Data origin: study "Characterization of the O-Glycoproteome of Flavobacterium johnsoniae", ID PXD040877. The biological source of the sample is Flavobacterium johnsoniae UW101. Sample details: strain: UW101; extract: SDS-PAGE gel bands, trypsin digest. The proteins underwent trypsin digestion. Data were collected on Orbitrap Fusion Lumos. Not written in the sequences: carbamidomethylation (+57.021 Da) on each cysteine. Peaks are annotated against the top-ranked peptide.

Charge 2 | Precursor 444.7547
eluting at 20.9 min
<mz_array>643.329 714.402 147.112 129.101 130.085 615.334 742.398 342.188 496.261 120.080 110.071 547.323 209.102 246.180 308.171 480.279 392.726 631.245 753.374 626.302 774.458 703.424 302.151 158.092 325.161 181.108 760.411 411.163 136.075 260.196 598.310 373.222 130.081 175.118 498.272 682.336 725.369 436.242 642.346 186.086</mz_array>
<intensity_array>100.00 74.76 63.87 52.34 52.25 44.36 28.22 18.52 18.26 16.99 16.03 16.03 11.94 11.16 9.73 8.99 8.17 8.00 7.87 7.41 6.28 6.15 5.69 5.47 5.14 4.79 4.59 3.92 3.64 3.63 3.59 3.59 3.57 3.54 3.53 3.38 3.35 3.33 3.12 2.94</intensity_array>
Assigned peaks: y1 +K (147.112), y2 +V (246.180), y5 +PGF (547.323), y6 +R (703.424), y7 +A (774.458), b2 +NA (186.086), b3 +R (342.188), b5 +PG (496.261), b6 +F (643.329), b7 +V (742.398), y1-H2O (129.101), y1-NH3 (130.085), b3-NH3 (325.161), b6-NH3 (626.302), b7-NH3 (725.369), a2 (158.092), a6 (615.334), a7 (714.402), precursor-NH3^2+ (436.242), internal-PGF (302.151), imm(F) (120.080)
Assignment: NARPGFVK 0.99
PTMs: none
Formula: C40H65N13O10
Calculated monoisotopic mass: 887.4977 Da
Error: -3.2 ppm
Backbone bonds with an ion: 6 of 7
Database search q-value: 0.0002
Order not shown by the fragments: P4-G5
Further peaks fit a co-eluting peptide: HASDYGLK/2 at m/z 445.72, with b2 (209.102), y2 (260.196), b4 (411.163), y4 (480.279), b6 (631.245), y6 (682.336), y7 (753.374)